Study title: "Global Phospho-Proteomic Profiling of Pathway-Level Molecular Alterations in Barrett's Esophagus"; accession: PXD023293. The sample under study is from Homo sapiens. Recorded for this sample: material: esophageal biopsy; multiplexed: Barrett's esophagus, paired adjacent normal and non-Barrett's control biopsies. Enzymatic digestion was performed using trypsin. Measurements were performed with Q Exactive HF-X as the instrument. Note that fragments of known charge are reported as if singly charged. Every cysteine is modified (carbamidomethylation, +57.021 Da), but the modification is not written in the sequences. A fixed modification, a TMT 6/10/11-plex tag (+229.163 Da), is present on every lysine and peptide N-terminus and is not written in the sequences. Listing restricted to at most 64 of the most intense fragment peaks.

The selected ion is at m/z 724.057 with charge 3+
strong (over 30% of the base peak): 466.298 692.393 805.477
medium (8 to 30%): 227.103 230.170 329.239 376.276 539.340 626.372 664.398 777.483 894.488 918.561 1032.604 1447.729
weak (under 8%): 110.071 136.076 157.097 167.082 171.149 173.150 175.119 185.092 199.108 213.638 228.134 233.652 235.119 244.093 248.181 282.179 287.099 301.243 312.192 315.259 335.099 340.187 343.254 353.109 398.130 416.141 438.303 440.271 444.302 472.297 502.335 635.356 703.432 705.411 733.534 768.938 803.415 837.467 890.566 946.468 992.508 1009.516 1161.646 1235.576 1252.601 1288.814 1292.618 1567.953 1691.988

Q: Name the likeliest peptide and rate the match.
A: VHPEIINEN(deam)GNPSYK
Chance of being right: 99%
Close rivals: none close

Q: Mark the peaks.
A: 110.071 [imm. H], 136.076 [imm. Y], 157.097 [int. PS-CO], 167.082 [int. PS-H2O], 185.092 [int. PS], 199.108 [int. PE-CO], 227.103 [int. PE], 228.134 [int. IN], 230.170 [tag ion], 233.652 [b_2^2], 235.119 [int. HP], 244.093 [int. NE], 282.179 [b_3^2], 287.099 [int. N(deam)GN], 301.243 [a_1], 329.239 [b_1], 340.187 [int. PEI], 376.276 [y_1], 416.141 [int. NEN(deam)G], 438.303 [a_2], 466.298 [b_2], 539.340 [y_2], 626.372 [y_3], 664.398 [a_4], 692.393 [b_4], 705.411 [y_4-H2O], 777.483 [a_5], 805.477 [b_5], 837.467 [y_5], 890.566 [a_6], 894.488 [y_6], 918.561 [b_6], 1009.516 [y_7], 1032.604 [b_7], 1161.646 [b_8], 1235.576 [y_9-NH3], 1252.601 [y_9], 1447.729 [b_11]

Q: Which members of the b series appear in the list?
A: b1, b2, b3, b4, b5, b6, b7, b8 and b11.